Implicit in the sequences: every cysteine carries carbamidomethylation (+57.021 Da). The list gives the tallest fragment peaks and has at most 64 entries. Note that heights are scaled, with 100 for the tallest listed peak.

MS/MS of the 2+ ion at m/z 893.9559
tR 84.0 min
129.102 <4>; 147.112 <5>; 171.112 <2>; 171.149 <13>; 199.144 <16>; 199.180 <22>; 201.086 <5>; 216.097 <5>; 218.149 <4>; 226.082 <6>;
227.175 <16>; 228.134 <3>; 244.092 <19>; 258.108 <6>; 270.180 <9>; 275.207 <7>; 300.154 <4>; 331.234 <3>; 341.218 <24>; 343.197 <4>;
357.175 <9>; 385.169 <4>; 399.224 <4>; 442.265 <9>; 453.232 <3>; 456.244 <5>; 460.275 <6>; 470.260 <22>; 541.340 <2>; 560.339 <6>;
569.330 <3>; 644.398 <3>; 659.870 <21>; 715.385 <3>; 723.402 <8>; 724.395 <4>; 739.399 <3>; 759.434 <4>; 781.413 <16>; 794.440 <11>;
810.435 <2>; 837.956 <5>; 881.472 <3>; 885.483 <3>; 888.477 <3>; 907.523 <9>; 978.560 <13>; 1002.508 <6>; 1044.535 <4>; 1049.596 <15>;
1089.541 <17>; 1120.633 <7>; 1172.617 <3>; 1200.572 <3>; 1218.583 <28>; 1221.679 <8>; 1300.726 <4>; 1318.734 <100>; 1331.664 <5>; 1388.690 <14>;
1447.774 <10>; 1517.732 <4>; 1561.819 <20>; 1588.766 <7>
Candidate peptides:
#1 VVAEGIESNEDAIELAK | confident
Molecular formula: C76H127N19O30
Calculated monoisotopic mass: 1785.8996 Da
Mass error: -1.3 ppm
Share of listed intensity explained: 30%
Bond coverage: 12 of 16
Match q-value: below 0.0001
Stretches of unproven order: N9-D11, A12-I13
Ion assignments:
129.102 <4> y1-H2O; 147.112 <5> y1; 171.112 <2> ?; 171.149 <13> a2; 199.144 <16> b2; 199.180 <22> ?; 201.086 <5> ?; 216.097 <5> ?; 218.149 <4> y2; 226.082 <6> ?;
227.175 <16> ?; 228.134 <3> ?; 244.092 <19> ?; 258.108 <6> int(AEG); 270.180 <9> b3; 275.207 <7> ?; 300.154 <4> int(VAE); 331.234 <3> y3; 341.218 <24> ?; 343.197 <4> ?;
357.175 <9> int(VAEG); 385.169 <4> ?; 399.224 <4> b4; 442.265 <9> y4-H2O; 453.232 <3> ?; 456.244 <5> b5; 460.275 <6> y4; 470.260 <22> ?; 541.340 <2> ?; 560.339 <6> ?;
569.330 <3> b6; 644.398 <3> y6; 659.870 <21> ?; 715.385 <3> ?; 723.402 <8> ?; 724.395 <4> ?; 739.399 <3> ?; 759.434 <4> ?; 781.413 <16> ?; 794.440 <11> ?;
810.435 <2> ?; 837.956 <5> ?; 881.472 <3> ?; 885.483 <3> ?; 888.477 <3> ?; 907.523 <9> ?; 978.560 <13> ?; 1002.508 <6> y9; 1044.535 <4> ?; 1049.596 <15> ?;
1089.541 <17> y10; 1120.633 <7> ?; 1172.617 <3> ?; 1200.572 <3> y11-H2O; 1218.583 <28> y11; 1221.679 <8> ?; 1300.726 <4> ?; 1318.734 <100> ?; 1331.664 <5> y12; 1388.690 <14> y13;
1447.774 <10> ?; 1517.732 <4> y14; 1561.819 <20> ?; 1588.766 <7> y15

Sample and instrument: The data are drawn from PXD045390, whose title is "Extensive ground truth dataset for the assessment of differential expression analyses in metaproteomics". Protein digestion was performed with trypsin. MS instrument: Orbitrap Exploris 480 | fragmentation: HCD.